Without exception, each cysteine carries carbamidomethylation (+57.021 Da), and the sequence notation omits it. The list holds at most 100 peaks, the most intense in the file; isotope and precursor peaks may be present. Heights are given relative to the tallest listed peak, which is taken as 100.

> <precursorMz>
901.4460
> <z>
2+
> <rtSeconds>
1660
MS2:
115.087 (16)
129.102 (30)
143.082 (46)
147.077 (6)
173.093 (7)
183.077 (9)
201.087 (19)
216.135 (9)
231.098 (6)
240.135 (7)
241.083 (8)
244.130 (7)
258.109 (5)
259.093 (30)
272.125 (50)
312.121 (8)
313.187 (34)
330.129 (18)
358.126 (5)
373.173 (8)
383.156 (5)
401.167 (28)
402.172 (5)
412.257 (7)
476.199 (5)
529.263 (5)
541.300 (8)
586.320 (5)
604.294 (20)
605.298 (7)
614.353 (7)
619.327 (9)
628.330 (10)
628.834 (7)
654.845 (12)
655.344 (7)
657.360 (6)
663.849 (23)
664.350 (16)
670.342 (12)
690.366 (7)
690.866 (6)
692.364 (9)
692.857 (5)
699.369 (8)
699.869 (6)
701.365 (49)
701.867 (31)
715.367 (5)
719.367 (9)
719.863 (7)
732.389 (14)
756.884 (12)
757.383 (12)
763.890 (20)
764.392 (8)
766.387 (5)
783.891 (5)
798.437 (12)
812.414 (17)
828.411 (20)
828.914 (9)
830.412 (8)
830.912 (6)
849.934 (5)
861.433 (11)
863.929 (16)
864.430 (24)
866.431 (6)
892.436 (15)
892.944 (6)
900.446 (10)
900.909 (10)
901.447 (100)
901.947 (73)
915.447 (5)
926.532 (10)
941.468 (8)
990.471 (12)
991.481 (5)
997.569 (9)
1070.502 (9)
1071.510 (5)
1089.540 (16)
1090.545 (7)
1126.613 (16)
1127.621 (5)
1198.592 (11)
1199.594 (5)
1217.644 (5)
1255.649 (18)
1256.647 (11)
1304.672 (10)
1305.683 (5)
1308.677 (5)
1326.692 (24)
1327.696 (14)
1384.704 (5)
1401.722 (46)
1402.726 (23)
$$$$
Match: AAEEPSKVEEKKAEEAG (99%)
Modifications: none
Calculated monoisotopic mass: 1800.8741 Da
Source protein: Myristoylated alanine-rich C-kinase substrate (MARCKS, P29966)
Taxon: Homo sapiens
Order not shown by the fragments: none
Fragment ions:
- 147.077: y2
- 476.199: y5
- 604.294: y6
- 732.389: y7
- 861.433: y8
- 990.471: y9
- 1089.540: y10
- 1217.644: y11
- 1304.672: y12
- 1401.722: y13
- 701.365: y13++
- 830.412: y15++
- 143.082: b2
- 272.125: b3
- 401.167: b4
- 812.414: b8
- 1070.502: b10
- 1198.592: b11
- 1326.692: b12
- 663.849: b12++
- 699.369: b13++
- 763.890: b14++
- 828.411: b15++
- 863.929: b16++
- 258.109: y3-H2O
- 715.367: y7-NH3
- 1384.704: y13-NH3
- 692.364: y13-H2O++
- 692.857: y13-NH3++
- 756.884: y14-H2O++
- 383.156: b4-H2O
- 1308.677: b12-H2O
- 654.845: b12-H2O++
- 690.366: b13-H2O++
- 115.087: a2
- 244.130: a3
- 373.173: a4
- 892.436: prec-H2O++
- 901.447: prec++
- 173.093: internal-AE-CO
- 183.077: internal-AE-H2O
- 201.087: internal-AE
- 216.135: internal-SK
- 231.098: internal-EE-CO
- 241.083: internal-EE-H2O
- 259.093: internal-EE
- 312.121: internal-AEE-H2O
- 313.187: internal-PSK
- 330.129: internal-AEE
- 412.257: internal-PSKV
- 541.300: internal-PSKVE
- 670.342: internal-PSKVEE
- 402.172: b4 iso1
- 605.298: y6 iso1
- 655.344: b12-H2O++ iso1
- 664.350: b12++ iso1
- 690.866: b13-H2O++ iso1
- 699.869: b13++ iso1
- 701.867: y13++ iso1
- 757.383: y14-H2O++ iso1
- 764.392: b14++ iso1
- 828.914: b15++ iso1
- 830.912: y15++ iso1
- 864.430: b16++ iso1
- 892.944: prec-H2O++ iso1
- 901.947: prec++ iso1
- 991.481: y9 iso1
- 1071.510: b10 iso1
- 1090.545: y10 iso1
- 1199.594: b11 iso1
- 1305.683: y12 iso1
- 1327.696: b12 iso1
- 1402.726: y13 iso1

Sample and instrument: Sample: Homo sapiens. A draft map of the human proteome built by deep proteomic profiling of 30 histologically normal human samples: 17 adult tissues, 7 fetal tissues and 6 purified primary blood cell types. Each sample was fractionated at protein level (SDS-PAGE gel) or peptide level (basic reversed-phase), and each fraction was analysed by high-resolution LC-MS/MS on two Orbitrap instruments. Conditions of this sample: clinical group: histologically normal; time: adult; material: frontal cortex; extract: basic reversed-phase peptide fractionation; method: basic reversed-phase fractionation, LTQ Orbitrap Elite; fraction: 01. The experiment used HCD for fragmentation.